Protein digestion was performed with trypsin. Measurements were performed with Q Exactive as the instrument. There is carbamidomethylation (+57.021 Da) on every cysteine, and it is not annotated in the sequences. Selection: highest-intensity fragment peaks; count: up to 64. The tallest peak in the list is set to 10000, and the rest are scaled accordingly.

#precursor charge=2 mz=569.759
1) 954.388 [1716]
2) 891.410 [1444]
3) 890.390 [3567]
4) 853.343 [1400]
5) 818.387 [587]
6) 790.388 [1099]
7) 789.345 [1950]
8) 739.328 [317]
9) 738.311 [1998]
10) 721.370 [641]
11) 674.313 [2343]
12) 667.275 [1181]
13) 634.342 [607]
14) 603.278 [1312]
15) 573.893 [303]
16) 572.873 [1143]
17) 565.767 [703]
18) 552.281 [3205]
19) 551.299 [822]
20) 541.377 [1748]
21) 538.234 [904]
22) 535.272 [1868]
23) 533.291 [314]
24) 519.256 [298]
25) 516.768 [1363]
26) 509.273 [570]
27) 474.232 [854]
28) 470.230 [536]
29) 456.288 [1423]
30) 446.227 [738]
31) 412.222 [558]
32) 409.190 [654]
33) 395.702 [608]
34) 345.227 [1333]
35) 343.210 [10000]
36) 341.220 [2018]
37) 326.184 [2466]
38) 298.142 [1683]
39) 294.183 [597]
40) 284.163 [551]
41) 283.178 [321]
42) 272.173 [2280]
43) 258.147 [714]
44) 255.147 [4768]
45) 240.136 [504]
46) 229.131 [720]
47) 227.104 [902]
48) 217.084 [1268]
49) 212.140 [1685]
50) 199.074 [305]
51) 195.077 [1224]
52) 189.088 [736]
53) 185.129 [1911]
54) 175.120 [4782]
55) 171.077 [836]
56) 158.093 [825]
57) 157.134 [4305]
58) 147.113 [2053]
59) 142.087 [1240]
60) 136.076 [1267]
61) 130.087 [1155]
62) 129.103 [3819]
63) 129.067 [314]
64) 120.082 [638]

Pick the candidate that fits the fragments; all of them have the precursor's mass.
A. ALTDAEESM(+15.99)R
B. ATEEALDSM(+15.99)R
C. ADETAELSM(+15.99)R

A, sequence ALTDAEESM(+15.99)R. b and y ions with a match: 8 for A, 2 for B and 2 for C.

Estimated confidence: 0.99
Ions assigned: 175.120: y1, 409.190: y3, 538.234: y4, 667.275: y5, 738.311: y6, 853.343: y7, 954.388: y8, 185.129: b2, 158.093: y1-NH3, 474.232: y4-CH4SO, 603.278: y5-CH4SO, 674.313: y6-CH4SO, 789.345: y7-CH4SO, 890.390: y8-CH4SO, 157.134: a2